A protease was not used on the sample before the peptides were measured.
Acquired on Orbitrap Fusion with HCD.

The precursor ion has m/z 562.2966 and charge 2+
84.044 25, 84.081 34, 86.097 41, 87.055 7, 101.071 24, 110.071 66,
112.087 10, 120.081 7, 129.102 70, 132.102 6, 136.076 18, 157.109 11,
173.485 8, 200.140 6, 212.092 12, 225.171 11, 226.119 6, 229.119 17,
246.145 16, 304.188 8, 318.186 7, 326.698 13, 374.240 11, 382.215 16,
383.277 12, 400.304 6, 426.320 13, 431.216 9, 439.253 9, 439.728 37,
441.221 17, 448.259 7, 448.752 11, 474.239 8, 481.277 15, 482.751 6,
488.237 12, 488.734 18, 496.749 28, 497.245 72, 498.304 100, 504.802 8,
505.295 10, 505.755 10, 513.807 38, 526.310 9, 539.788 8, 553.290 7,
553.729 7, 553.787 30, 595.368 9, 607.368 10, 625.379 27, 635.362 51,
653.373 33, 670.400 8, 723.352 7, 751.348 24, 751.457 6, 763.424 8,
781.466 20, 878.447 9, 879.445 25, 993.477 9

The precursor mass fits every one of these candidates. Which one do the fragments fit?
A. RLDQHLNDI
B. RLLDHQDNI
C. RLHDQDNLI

B, sequence RLLDHQDNI. b and y ions with a match: 4 for A, 11 for B and 2 for C.

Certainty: confident, 99%
Interpreted peaks: imm(Q-NH3) (84.044), imm(L/I) (86.097), imm(N) (87.055), imm(Q) (101.071), imm(H) (110.071), imm(R-NH3) (112.087), y1 (132.102), y2-NH3 (229.119), y2 (246.145), b5²⁺ (318.186), b6²⁺ (382.215), b3 (383.277), b7-NH3²⁺ (431.216), b7²⁺ (439.728), b4-NH3 (481.277), b8-NH3²⁺ (488.237), b8²⁺ (496.749), b4 (498.304), precursor-H2O²⁺ (553.290), precursor-NH3²⁺ (553.787), a5 (607.368), b5 (635.362), b6 (763.424), b7 (878.447)